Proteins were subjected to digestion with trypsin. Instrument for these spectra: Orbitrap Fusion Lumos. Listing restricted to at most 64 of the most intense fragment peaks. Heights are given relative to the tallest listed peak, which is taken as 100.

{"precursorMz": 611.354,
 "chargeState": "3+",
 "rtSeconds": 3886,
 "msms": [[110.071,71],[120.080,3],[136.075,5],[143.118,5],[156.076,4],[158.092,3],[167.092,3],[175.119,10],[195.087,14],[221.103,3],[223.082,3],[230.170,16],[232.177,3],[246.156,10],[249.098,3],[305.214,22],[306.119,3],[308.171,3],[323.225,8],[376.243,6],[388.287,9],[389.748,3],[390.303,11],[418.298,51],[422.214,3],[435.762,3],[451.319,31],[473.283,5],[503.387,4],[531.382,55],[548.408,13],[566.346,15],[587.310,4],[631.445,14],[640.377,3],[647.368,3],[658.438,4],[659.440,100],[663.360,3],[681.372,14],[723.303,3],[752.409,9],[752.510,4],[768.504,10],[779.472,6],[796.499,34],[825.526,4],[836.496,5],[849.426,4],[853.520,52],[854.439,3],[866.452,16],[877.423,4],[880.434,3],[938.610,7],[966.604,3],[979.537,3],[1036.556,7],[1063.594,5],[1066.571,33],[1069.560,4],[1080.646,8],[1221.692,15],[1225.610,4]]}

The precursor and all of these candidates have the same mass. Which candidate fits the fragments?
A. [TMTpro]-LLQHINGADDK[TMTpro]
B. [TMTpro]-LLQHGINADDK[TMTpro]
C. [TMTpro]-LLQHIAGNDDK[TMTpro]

[TMTpro]-LLQHGINADDK[TMTpro] (B). b and y ions with a match: 11 for A, 15 for B and 9 for C.

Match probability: 0.99
Peaks accounted for: 110.071 imm H, 167.092 HG-28 internal, 195.087 HG internal, 305.214 cleaved tag, 308.171 HGI internal, 389.748 b4-18^2, 390.303 a1, 418.298 b1, 422.214 HGIN internal, 451.319 y1, 503.387 a2, 531.382 b2, 566.346 y2, 587.310 y8^2, 631.445 a3, 659.440 b3, 663.360 y3-18, 681.372 y3, 752.409 y4, 768.504 a4, 779.472 b4-17, 796.499 b4, 825.526 a5, 836.496 b5-17, 849.426 y5-17, 853.520 b5, 866.452 y5, 938.610 a6, 966.604 b6, 979.537 y6, 1036.556 y7, 1080.646 b7